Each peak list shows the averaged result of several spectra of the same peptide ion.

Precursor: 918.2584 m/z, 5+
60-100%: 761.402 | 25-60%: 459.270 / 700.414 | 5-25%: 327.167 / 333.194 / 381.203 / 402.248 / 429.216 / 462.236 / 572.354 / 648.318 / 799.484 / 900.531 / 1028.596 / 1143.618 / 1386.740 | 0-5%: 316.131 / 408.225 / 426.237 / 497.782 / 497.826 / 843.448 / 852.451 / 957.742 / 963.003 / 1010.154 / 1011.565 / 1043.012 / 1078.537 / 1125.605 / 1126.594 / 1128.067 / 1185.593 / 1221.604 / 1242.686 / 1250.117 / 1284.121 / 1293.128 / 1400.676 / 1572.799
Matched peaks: 459.27 y4; 700.41 y6; 1143.62 y10; 333.19 int(FKG); 799.48 y7; 900.53 y8; 572.35 y5; 1028.60 y9; 1386.74 y13; 462.24 int(FKGE); 402.25 y3; 1572.80 y15; 1126.59 y10-NH3; 1242.69 y11; 1125.61 y10-H2O; 1011.57 y9-NH3
Proposed peptides:
1) LSSAAALADTTTVN(deam)GGTVHFKGEVVN(deam)AAC(cam)AVDAGSVDQTVQLGQVR (prob. 60%)
2) none of these (prob. 40%)

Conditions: Derived from Escherichia coli. The fragments were produced by HCD.